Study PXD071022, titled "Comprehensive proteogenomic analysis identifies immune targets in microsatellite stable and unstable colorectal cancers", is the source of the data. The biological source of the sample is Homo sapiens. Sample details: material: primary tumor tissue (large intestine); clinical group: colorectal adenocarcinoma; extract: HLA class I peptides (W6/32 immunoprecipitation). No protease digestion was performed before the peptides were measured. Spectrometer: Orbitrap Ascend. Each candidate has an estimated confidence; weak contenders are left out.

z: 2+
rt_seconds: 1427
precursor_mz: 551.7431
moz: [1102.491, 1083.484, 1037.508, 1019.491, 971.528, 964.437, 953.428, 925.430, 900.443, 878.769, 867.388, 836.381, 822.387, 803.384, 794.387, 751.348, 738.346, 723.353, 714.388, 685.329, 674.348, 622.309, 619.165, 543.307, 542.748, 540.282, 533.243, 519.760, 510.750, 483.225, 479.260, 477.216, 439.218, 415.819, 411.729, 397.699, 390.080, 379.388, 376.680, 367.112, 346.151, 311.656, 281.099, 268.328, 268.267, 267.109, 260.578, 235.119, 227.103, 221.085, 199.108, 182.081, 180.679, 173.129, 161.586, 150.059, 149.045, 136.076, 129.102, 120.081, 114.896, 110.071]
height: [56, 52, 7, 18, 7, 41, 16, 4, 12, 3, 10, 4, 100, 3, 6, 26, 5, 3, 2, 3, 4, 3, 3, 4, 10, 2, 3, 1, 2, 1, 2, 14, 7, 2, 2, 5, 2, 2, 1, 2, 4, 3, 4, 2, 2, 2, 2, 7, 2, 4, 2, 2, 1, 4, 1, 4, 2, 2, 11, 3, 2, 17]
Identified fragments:
* 150.059 = y1
* 281.099 = y2
* 836.381 = y7
* 267.109 = b2
* 622.309 = b5
* 311.656 = b5++
* 751.348 = b6
* 822.387 = b7
* 953.428 = b8
* 477.216 = b8++
* 723.353 = a6
* 794.387 = a7
* 925.430 = a8
* 110.071 = H immonium
Peptide call: HERAQEAMM
Assignment confidence: 99%
Source protein: Lysine-specific demethylase 5A (KDM5A, P29375) | Taxon: Homo sapiens